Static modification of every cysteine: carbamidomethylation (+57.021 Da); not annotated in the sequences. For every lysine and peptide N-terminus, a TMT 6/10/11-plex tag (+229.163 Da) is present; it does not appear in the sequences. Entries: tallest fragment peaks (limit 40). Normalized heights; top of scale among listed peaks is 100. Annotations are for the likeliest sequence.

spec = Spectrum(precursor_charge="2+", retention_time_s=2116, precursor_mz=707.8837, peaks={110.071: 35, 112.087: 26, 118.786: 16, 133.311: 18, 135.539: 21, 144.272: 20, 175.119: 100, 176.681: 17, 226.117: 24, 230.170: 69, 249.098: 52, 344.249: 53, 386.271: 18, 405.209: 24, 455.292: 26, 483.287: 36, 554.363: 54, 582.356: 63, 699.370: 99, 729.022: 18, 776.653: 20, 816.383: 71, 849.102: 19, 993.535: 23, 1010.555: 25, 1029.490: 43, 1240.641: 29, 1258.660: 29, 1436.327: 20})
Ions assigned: 175.119 y1 +R | 405.209 y3 +TE | 816.383 y7 | 1029.490 y9 +NV | 386.271 b1 +R | 1010.555 b7 | 1240.641 b9 +TE | 483.287 b2-NH3 | 582.356 b3-NH3 | 993.535 b7-NH3 | 699.370 p-NH3^2+ | 226.117 internal PQ | 112.087 immonium R-NH3 | 230.170 intact tag
Top hit: RNVPQGETER (90%)
Theoretical neutral mass: 1413.7527 Da
Explained intensity: 61%
Backbone bonds with an ion: 4 of 9
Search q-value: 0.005
Protein: E3 ubiquitin-protein ligase RBBP6 (RBBP6, Q7Z6E9)
Measured neutral mass: 1413.753 Da

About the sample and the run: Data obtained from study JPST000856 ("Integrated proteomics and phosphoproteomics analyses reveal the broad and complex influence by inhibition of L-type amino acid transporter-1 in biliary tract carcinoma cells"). Derived from Homo sapiens. Experimental condition: strain: KKU-055; material: biliary tract cancer cells; extract: whole proteome. The protease used was trypsin. The experiment used Q Exactive as its mass spectrometer.